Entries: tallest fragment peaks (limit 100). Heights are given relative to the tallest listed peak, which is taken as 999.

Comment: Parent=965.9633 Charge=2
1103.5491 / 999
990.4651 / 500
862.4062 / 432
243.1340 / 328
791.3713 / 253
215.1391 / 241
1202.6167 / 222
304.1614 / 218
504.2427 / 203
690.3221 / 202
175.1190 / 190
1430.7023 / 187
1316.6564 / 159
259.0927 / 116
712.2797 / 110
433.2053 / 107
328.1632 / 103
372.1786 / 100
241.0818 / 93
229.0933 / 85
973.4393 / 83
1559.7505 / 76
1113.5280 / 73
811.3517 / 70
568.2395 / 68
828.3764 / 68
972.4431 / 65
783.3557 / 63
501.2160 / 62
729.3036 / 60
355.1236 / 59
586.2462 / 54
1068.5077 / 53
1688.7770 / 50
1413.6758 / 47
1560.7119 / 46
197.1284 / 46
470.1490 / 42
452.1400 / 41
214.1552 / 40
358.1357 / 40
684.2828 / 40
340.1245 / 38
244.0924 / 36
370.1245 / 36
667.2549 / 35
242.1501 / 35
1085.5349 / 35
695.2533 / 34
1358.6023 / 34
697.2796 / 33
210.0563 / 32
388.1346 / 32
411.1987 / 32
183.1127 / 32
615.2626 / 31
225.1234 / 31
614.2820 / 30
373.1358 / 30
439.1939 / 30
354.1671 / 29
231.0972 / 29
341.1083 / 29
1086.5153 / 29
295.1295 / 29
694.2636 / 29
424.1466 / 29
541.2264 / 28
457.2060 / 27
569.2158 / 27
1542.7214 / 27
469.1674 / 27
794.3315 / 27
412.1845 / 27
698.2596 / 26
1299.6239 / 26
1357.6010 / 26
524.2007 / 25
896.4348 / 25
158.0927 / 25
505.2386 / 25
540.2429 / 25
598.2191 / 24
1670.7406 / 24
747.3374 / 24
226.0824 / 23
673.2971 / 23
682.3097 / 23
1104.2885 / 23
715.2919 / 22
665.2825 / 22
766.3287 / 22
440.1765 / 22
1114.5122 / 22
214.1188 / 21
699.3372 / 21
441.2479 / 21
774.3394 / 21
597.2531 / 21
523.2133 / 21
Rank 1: LEEENNVLQATWAEER - 0.99
Mods: none
Formula: C82H127N23O31
Precursor error: +2.7 ppm
Bond coverage: 14 of 15
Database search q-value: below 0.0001
Protein: Dynein regulatory complex subunit 4 (CELE_Y18D10A.11, Q9XW20)
Protein positions: 146-161
Measured neutral mass: 1929.912 Da
Order taken from the database: L1-E2
Matched peaks: 175.1190 y1 | 304.1614 y2 | 433.2053 y3 | 504.2427 y4 | 690.3221 y5 | 791.3713 y6 | 862.4062 y7 | 990.4651 y8 | 1103.5491 y9 | 1202.6167 y10 | 1316.6564 y11 | 1430.7023 y12 | 1559.7505 y13 | 1688.7770 y14 | 243.1340 b2 | 372.1786 b3 | 501.2160 b4 | 615.2626 b5 | 729.3036 b6 | 828.3764 b7 | 158.0927 y1-NH3 | 673.2971 y5-NH3 | 774.3394 y6-NH3 | 973.4393 y8-NH3 | 1085.5349 y9-H2O | 1086.5153 y9-NH3 | 1299.6239 y11-NH3 | 1413.6758 y12-NH3 | 1542.7214 y13-NH3 | 225.1234 b2-H2O | 354.1671 b3-H2O | 597.2531 b5-H2O | 712.2797 b6-NH3 | 811.3517 b7-NH3 | 215.1391 a2 | 214.1188 NV internal | 214.1552 LQ-CO internal | 226.0824 EN-H2O internal | 229.0933 NN internal | 231.0972 EE-CO internal | 241.0818 EE-H2O internal | 242.1501 LQ internal | 244.0924 EN internal | 259.0927 EE internal | 328.1632 NNV internal | 340.1245 ENN-H2O internal | 355.1236 EEN-H2O internal | 358.1357 ENN internal | 370.1245 EEE-H2O internal | 373.1358 EEN internal | 388.1346 EEE internal | 441.2479 NNVL internal | 457.2060 ENNV internal

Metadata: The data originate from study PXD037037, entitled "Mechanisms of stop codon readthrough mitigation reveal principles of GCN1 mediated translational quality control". The study covers Caenorhabditis elegans and Homo sapiens. Protein cleavage by trypsin. The instrument in this experiment was Q Exactive HF; ions were fragmented by HCD.